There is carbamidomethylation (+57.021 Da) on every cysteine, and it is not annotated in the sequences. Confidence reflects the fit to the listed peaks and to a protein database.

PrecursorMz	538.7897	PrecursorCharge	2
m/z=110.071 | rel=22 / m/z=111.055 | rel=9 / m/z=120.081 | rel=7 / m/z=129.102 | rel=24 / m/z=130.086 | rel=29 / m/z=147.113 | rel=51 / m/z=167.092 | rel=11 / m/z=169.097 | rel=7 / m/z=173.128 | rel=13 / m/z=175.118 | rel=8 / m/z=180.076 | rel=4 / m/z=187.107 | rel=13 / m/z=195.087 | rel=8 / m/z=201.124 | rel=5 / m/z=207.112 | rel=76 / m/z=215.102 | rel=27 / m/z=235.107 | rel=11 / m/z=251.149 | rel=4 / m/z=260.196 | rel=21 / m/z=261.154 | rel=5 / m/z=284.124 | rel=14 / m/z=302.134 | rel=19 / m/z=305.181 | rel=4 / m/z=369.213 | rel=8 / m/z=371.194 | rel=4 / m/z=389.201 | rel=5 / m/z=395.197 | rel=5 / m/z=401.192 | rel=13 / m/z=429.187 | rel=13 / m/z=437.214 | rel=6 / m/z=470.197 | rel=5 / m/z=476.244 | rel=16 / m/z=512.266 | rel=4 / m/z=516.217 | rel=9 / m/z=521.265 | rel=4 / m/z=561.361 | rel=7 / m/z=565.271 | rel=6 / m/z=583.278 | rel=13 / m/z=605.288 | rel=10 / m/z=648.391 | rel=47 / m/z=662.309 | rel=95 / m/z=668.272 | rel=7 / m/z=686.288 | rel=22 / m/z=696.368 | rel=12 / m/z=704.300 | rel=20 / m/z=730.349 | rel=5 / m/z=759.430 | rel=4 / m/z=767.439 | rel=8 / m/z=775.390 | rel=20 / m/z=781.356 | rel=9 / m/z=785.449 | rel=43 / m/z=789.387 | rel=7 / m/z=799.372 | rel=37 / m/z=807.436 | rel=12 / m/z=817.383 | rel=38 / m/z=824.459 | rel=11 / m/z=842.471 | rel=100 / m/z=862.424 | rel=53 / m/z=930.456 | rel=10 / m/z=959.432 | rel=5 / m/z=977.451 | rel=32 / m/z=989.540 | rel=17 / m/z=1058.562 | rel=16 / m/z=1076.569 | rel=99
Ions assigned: 842.471 (y8) | 1076.569 (precursor) | 207.112 (a2) | 147.113 (y1) | 648.391 (y6) | 785.449 (y7) | 817.383 (b8) | 799.372 (b8-H2O) | 130.086 (y1-NH3) | 129.102 (y1-H2O) | 686.288 (b7-H2O) | 110.071 (Imm-H) | 260.196 (y2) | 704.300 (b7) | 989.540 (y9) | 429.187 (b4) | 401.192 (a4) | 824.459 (y8-H2O) | 235.107 (b2) | 167.092 (int. GH-CO) | 516.217 (b5) | 195.087 (int. GH) | 767.439 (y7-H2O) | 789.387 (a8) | 120.081 (Imm-F) | 561.361 (y5) | 389.201 (int. SSTL)
First choice: SFGHSSTLIK
Conf.: almost certain
Competing matches: none close
Chemical formula: C48H77N13O15 | Error: -1.3 ppm | Explained intensity: 61% | Measured neutral mass: 1075.565 Da | Stretches of unproven order: S6-T7

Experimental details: enzyme=trypsin. The instrument in this experiment was Orbitrap Fusion Lumos.